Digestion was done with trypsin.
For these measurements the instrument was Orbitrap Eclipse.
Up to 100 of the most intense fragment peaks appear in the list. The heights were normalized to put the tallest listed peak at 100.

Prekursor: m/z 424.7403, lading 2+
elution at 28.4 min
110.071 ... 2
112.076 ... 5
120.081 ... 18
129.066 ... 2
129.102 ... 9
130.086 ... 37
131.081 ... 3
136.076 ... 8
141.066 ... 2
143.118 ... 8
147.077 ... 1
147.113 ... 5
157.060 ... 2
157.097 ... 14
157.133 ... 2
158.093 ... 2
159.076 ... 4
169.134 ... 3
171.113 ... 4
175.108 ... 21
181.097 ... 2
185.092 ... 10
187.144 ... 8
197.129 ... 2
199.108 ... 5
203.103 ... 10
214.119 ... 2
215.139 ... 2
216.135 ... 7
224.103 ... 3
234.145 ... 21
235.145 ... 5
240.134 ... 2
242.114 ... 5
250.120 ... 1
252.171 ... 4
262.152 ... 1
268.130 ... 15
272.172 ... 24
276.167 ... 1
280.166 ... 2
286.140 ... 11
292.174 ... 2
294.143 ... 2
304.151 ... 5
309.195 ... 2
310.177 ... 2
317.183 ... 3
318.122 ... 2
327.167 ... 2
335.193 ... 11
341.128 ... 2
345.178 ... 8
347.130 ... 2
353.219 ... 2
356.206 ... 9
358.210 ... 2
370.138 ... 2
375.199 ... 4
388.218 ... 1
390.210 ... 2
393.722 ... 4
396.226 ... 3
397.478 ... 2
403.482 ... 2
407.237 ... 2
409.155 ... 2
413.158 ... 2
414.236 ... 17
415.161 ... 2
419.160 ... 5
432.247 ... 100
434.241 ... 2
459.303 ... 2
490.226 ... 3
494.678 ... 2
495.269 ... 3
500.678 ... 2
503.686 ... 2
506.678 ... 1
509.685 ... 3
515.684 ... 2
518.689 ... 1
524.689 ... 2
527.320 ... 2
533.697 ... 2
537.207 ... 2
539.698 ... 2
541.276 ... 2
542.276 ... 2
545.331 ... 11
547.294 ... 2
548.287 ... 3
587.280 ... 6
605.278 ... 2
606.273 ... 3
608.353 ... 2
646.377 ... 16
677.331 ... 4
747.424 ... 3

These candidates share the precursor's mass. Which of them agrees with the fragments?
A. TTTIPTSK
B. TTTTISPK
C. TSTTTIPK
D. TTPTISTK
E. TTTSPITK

A fits best.

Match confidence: 0.99
Interpreted peaks: 129.102: y(1)-H2O, 130.086: y(1)-NH3, 147.113: y(1), 171.113: internal PT-CO, 175.108: a(2), 181.097: internal PT-H2O, 185.092: b(2)-H2O, 187.144: internal TI-CO, 197.129: internal TI-H2O, 199.108: internal PT, 203.103: b(2), 215.139: internal TI, 216.135: y(2)-H2O, 234.145: y(2), 286.140: b(3)-H2O, 304.151: b(3), 317.183: y(3)-H2O, 335.193: y(3), 414.236: y(4)-H2O, 432.247: y(4), 527.320: y(5)-H2O, 545.331: y(5), 646.377: y(6), 747.424: y(7)